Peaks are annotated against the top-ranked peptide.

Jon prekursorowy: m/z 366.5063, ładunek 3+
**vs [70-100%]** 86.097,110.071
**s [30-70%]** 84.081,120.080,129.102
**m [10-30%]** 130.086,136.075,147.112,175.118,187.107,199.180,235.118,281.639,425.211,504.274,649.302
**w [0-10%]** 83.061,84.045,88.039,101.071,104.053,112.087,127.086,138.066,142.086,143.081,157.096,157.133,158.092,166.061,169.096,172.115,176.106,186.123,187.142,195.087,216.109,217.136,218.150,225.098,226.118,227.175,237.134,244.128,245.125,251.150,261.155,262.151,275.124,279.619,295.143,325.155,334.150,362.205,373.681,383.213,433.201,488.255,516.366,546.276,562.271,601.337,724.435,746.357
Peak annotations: y1 +R at 175.118 | y2 +S at 262.151 | y3 +Y at 425.211 | y4 +H at 562.271 | y4^2 at 281.639 | y5 +S at 649.302 | y5^2 at 325.155 | y6 +P at 746.357 | y6^2 at 373.681 | y7^3 +H at 295.143 | y1-NH3 at 158.092 | y2-NH3 at 245.125 | y7-H2O^2 at 433.201 | b3-H2O at 334.150 | a1 at 88.039 | a2 at 187.107 | imm H at 110.071 | imm R-NH3 at 112.087 | imm Y at 136.075
Assignment: DVHPSHYSR
How sure: 0.99
Other contenders: n/a
Modified residues: none; Molecular formula: C47H68N16O15; Theoretical neutral mass: 1096.5050 Da; Share of listed intensity explained: 38%; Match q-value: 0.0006; Protein's organism: Nitrospira moscoviensis; Measured neutral mass: 1096.497 Da

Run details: Species sampled: Nitrospira moscoviensis. Experimental condition: run type: fraction series; strain: M-1; genome: NZ_CP011801.1; material: cells; medium: NOB mineral salts medium with nitrite; setting: membrane bioreactor, steady state; extract: soluble protein fraction, high pH reversed-phase fractionated; fraction: high pH fraction 3. Enzyme used for proteolysis: trypsin. The mass spectrometer was Q Exactive.